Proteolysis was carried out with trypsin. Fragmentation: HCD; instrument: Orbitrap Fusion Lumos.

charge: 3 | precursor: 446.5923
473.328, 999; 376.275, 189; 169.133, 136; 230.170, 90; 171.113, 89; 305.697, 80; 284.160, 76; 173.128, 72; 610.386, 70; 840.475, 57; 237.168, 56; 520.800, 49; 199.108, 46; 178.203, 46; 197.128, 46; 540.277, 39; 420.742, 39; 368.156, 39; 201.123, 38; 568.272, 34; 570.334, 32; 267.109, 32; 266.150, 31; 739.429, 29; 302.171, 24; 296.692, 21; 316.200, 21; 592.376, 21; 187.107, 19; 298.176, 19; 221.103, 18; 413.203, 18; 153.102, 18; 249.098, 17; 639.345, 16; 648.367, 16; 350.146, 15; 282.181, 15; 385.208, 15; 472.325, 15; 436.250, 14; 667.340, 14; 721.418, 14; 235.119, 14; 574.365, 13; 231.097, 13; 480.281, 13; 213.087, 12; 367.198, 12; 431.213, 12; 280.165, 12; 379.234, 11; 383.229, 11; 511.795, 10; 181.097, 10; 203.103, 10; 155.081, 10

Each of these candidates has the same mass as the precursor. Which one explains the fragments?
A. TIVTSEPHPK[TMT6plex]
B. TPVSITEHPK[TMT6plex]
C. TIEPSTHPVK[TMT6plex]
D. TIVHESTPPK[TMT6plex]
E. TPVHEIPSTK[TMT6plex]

B fits best. b and y ions that find a matching peak: 5 for A, 13 for B, 1 for C, 4 for D and 5 for E.

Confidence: 0.99
Matched peaks: internal PV-CO 169.133, a2 171.113, internal SI-CO 173.128, b2-H2O 181.097, internal VS 187.107, internal PV 197.128, b2 199.108, internal SI 201.123, internal TE-CO 203.103, internal TE-H2O 213.087, cleaved tag 230.170, internal TE 231.097, internal HP 235.119, y2^2+ 237.168, internal EH-H2O 249.098, internal PVS-H2O 266.150, internal EH 267.109, b3-H2O 280.165, internal PVS 284.160, b3 298.176, internal SIT 302.171, y3^2+ 305.697, internal TEH-H2O 350.146, b4-H2O 367.198, internal TEH 368.156, y1 376.275, b4 385.208, y5^2+ 420.742, internal SITE 431.213, y2 473.328, b5-H2O 480.281, y7-H2O^2+ 511.795, y7^2+ 520.800, y8^2+ 570.334, y3-H2O 592.376, y3 610.386, y4-H2O 721.418, y4 739.429, y5 840.475